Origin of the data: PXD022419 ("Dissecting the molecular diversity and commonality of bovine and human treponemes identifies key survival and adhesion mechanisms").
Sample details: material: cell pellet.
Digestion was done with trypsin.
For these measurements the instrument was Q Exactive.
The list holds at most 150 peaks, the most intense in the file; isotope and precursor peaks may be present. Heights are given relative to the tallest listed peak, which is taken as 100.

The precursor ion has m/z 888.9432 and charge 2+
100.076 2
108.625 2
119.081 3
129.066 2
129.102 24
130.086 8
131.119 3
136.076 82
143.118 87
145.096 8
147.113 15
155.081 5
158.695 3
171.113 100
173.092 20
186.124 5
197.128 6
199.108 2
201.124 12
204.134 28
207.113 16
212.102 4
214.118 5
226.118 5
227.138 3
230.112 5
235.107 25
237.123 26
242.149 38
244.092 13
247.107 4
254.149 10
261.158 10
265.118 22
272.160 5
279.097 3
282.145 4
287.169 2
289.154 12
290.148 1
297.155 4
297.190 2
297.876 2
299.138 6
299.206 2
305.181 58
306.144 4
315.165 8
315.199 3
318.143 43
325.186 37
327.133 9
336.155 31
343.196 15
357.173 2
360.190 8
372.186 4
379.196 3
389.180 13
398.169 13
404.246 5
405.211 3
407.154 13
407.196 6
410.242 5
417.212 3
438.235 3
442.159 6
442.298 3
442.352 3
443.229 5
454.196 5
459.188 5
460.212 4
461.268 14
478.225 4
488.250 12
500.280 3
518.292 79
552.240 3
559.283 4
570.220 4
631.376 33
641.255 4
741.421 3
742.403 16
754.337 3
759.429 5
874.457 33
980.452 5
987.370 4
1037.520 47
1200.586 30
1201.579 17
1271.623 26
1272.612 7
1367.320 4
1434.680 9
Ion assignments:
m/z 147.113: y1
m/z 204.134: y2
m/z 305.181: y3
m/z 404.246: y4
m/z 461.268: y5
m/z 518.292: y6
m/z 631.376: y7
m/z 759.429: y8
m/z 874.457: y9
m/z 1037.520: y10
m/z 1200.586: y11
m/z 1271.623: y12
m/z 1434.680: y13
m/z 171.113: b2
m/z 242.149: b3
m/z 343.196: b4
m/z 129.102: y1-18
m/z 130.086: y1-17
m/z 186.124: y2-18
m/z 287.169: y3-18
m/z 500.280: y6-18
m/z 741.421: y8-18
m/z 742.403: y8-17
m/z 325.186: b4-18
m/z 488.250: b5-18
m/z 559.283: b6-18
m/z 143.118: a2
m/z 315.199: a4
m/z 145.096: internal-AT-28
m/z 155.081: internal-AT-18
m/z 173.092: internal-AT
m/z 201.124: internal-VT
m/z 207.113: internal-YA-28
m/z 214.118: internal-GGV
m/z 235.107: internal-YA
m/z 237.123: internal-TY-28
m/z 244.092: internal-DQ
m/z 247.107: internal-TY-18
m/z 254.149: internal-VAT-18
m/z 265.118: internal-TY
m/z 272.160: internal-VAT
m/z 279.097: internal-YD
m/z 299.138: internal-YY-28
m/z 315.165: internal-GGVT
m/z 318.143: internal-ATY-18
m/z 327.133: internal-YY
m/z 336.155: internal-ATY
m/z 357.173: internal-DQI
m/z 398.169: internal-YAY
m/z 407.154: internal-YDQ
m/z 442.159: internal-YYD
m/z 570.220: internal-YYDQ
m/z 136.076: Y immonium
Possible identities:
  AVATYAYYDQIGGVTGK - 0.99
Modifications: none
Chemical formula: C81H121N19O26
Matched intensity: 85%
From protein: Extracellular solute-binding protein (HMPREF9195_01649, A0AA87TEN7)
Location: 294-310
Neutral mass: 1775.872 Da
Order taken from the database: A1-V2